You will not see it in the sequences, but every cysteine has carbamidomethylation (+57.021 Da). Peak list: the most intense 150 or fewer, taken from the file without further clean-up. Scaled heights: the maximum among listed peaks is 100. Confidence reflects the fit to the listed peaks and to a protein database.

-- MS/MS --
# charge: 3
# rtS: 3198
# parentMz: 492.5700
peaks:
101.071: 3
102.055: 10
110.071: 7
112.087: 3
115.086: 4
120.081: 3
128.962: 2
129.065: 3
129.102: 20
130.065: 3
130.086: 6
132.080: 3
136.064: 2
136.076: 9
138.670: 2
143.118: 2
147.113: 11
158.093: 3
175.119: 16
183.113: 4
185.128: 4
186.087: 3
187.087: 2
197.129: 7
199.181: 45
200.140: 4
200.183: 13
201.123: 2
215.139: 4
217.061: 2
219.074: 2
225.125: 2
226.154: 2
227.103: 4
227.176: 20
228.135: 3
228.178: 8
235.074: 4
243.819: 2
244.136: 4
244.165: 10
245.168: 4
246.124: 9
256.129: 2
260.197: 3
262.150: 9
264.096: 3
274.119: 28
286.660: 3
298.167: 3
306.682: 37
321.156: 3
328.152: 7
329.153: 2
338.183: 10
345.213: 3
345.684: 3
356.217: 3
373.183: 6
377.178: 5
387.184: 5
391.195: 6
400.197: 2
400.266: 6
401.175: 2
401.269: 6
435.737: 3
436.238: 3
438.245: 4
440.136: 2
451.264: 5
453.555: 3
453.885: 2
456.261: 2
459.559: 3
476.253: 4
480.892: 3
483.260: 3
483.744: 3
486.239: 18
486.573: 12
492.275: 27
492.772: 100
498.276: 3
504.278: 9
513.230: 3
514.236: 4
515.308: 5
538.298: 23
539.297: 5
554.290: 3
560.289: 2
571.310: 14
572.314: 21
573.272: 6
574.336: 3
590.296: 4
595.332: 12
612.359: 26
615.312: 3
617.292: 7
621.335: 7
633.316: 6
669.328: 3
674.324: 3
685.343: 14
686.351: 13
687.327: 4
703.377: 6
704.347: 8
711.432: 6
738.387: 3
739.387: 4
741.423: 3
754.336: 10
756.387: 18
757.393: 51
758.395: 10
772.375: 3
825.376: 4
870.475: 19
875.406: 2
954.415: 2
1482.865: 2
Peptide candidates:
- KAM(diox)LNNSM(ox)SLYR - 0.90
Mods: dioxidation on M3 and oxidation on M8 | Calculated mass: 1474.6908 Da | Matched intensity: 14% | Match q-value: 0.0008 | From protein: Succinate dehydrogenase [ubiquinone] iron-sulfur subunit, mitochondrial (SDH2, P21801) | Observed mass: 1474.688 Da
Labelled peaks:
- 175.119: y1+
- 338.183: y2+
- 451.264: y3+
- 538.298: y4+
- 685.343: y5+
- 772.375: y6+
- 200.140: b2+
- 476.253: b4+
- 590.296: b5+
- 704.347: b6+
- 513.230: b9++
- 158.093: y1-NH3+
- 321.156: y2-NH3+
- 621.335: y5-CH4SO+
- 183.113: b2-NH3+
- 573.272: b5-NH3+
- 687.327: b6-NH3+
- 387.184: b7-H2O++
- 112.087: imm R-NH3
- 136.076: imm Y
- 539.297: y4+ isotope

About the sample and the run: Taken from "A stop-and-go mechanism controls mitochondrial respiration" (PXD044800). Sample organism: Saccharomyces cerevisiae. Sample conditions: material: mitochondria. Digestion enzyme: trypsin. The instrument used was Orbitrap Exploris 480.